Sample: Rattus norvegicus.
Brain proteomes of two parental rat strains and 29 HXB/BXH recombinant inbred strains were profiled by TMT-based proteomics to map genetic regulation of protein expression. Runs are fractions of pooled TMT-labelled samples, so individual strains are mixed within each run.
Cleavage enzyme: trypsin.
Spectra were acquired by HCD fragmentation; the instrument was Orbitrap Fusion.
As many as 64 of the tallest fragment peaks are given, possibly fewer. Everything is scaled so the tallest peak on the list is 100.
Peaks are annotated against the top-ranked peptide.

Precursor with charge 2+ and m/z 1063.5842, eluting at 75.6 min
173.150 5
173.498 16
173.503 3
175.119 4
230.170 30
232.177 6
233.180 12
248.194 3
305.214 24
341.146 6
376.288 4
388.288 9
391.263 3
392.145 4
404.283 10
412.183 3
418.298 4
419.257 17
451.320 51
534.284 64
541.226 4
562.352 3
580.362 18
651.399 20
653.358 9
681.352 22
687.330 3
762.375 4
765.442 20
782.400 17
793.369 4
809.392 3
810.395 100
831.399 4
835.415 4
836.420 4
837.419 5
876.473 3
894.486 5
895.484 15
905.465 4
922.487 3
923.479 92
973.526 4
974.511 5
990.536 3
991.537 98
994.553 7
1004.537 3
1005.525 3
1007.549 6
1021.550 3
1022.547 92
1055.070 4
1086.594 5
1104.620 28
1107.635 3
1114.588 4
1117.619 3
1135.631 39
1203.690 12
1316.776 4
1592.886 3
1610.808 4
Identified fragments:
451.320	y1
580.362	y2
651.399	y3
765.442	y4
894.486	y5
991.537	y6
1104.620	y7
1203.690	y8
1316.776	y9
1592.886	y11
419.257	b1
534.284	b2
681.352	b3
810.395	b4
923.479	b5
1022.547	b6
1135.631	b7
562.352	y2-H2O
876.473	y5-H2O
973.526	y6-H2O
974.511	y6-NH3
793.369	b4-NH3
905.465	b5-H2O
1004.537	b6-H2O
1005.525	b6-NH3
1117.619	b7-H2O
391.263	a1
653.358	a3
782.400	a4
895.484	a5
994.553	a6
1107.635	a7
1055.070	precursor-NH3^2+
341.146	internal PEN
392.145	internal DFE
412.183	internal PENA
541.226	internal PENAE
305.214	tag ion
Peptide: (+304.21)-NDFEIVLPENAEK(+304.21)
Certainty: confident, 99%
Mods: a TMTpro tag on the N-terminus and a TMTpro tag on K13 | Precursor mass error: -0.7 ppm | Share of listed intensity explained: 83% | Backbone bonds with an ion: 12 of 12 | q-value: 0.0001 | Order not shown by the fragments: none